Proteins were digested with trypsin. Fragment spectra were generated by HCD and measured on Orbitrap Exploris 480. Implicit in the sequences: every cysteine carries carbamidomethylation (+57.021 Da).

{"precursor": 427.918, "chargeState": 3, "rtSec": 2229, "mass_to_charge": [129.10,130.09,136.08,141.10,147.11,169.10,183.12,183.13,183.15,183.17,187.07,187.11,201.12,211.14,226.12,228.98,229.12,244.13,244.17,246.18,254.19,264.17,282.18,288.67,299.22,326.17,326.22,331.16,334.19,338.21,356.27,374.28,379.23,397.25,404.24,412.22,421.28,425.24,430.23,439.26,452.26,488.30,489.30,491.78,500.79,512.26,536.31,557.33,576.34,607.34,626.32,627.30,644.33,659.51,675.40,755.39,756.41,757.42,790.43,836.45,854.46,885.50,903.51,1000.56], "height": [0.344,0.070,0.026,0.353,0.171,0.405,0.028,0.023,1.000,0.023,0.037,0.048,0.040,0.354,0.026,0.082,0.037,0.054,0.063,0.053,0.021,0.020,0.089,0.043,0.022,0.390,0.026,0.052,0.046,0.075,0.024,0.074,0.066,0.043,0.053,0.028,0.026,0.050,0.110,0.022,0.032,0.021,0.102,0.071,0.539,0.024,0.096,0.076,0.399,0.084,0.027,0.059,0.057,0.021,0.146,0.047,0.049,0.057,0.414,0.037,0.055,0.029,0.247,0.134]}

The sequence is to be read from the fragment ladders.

Precursor: m/z 427.918; charge: 3+; neutral mass: 1280.732 Da.

From a start of water plus a proton (19.018), the y ions read from the C-terminal end:
y1 147.11: +128.09 = K
y2 246.18: +99.07 = V
y3 374.28: +128.10 = K
y4 489.30: +115.02 = D
y5 576.34: +87.04 = S
y6 675.40: +99.06 = V
y7 790.43: +115.03 = D
y8 903.51: +113.08 = L/I
y9 1000.56: +97.05 = P
Gap between the last y ion and the whole peptide (MH+): 281.18 = an unread stretch

Start at 1.007 (a proton) and follow the b series from the N-terminus:
b2 169.10: +168.09 = a gap (could be A + P, in either order)
b3 282.18: +113.08 = L/I
b4 379.23: +97.05 = P
b6 607.34: +228.11 = a gap (could be D + L/I, or E + V, or M + P, in either order)

Combined: [168.09]LPLDVSDKVK. These steps give only the mass of each gap. Leu and Ile weigh the same, so both are written L.

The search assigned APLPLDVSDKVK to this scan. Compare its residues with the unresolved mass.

168.09 Da is AP, whose residues add up to 168.090.
Whole peptide: calculated 1280.734 Da, measured 1280.732.

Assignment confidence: high
Marked peaks:
internal PL-CO: 183.15
y9++: 500.79
y7: 790.43
b2: 169.10
y5: 576.34
internal PLD: 326.17
internal PL: 211.14
a2: 141.10
y1-H2O: 129.10
y8: 903.51
y1: 147.11
y6: 675.40
y9: 1000.56
internal VSDK: 430.23
y4: 489.30
internal PLPLD: 536.31
b3: 282.18
b6: 607.34
y10++: 557.33
y6++: 338.21
y3: 374.28
y9-H2O++: 491.78
y1-NH3: 130.09
b4: 379.23
internal PLDVSD: 627.30
internal DK: 244.13
y2: 246.18
y11+++: 404.24
internal SDK: 331.16
internal PLDV: 425.24
internal VS: 187.11
y9+++: 334.19
y5++: 288.67
internal LD-CO: 201.12
internal LD: 229.12
y8++: 452.26
y8-H2O: 885.50
internal PLPL: 421.28
y3-H2O: 356.27
internal LPLD: 439.26
a3: 254.19
b3-H2O: 264.17